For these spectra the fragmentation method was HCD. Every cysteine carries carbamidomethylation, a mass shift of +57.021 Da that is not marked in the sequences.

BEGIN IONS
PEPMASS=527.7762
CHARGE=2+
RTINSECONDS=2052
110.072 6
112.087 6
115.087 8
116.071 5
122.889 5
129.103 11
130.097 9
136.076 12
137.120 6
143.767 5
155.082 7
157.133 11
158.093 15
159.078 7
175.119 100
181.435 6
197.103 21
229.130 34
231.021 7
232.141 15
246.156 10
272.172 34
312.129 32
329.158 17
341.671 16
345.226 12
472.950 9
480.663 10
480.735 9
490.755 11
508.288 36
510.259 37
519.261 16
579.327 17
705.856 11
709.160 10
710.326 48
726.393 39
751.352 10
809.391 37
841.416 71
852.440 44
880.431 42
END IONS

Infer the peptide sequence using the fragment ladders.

Converting the precursor at m/z 527.7762 (2+) to neutral mass gives 1053.538 Da.

The y series goes from the C-terminus, and its starting value is water plus a proton (19.018):
y1 175.119: +156.101 = R
y2 246.156: +71.037 = A
y3 345.226: +99.070 = V
y4 508.288: +163.062 = Y
y5 579.327: +71.039 = A
y6 726.393: +147.066 = F
y7 841.416: +115.023 = D
Remaining mass between the last y ion and MH+: 213.13 = a gap, perhaps G + R, or N + V

Series: b; read from: N-terminus; start: a proton (1.007):
b ion 329.158: +328.151 = an unassigned stretch
b ion 710.326: +381.168 = an unassigned stretch
b ion 809.391: +99.065 = V
b ion 880.431: +71.040 = A
From the last b ion to the whole peptide (MH+ - H2O): 156.10 = R

The steps fix <213.13>DFAYVAR, where a mass stands for residues that they leave open.

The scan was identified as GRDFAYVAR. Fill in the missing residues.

213.13 Da is GR, whose residues add up to 213.123.
Peptide mass: 1053.536 Da (calculated).

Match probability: 0.99
Marked peaks: {"imm R-NH3": 112.09, "imm Y": 136.08, "y(1)-NH3": 158.09, "y(1)": 175.12, "b(2)-NH3": 197.10, "y(2)-NH3": 229.13, "y(2)": 246.16, "b(3)-NH3": 312.13, "b(3)": 329.16, "y(3)": 345.23, "y(8)-NH3²⁺": 490.76, "y(4)": 508.29, "prec-NH3²⁺": 519.26, "y(5)": 579.33, "b(6)": 710.33, "y(6)": 726.39, "b(7)": 809.39, "y(7)": 841.42, "a(8)": 852.44, "b(8)": 880.43}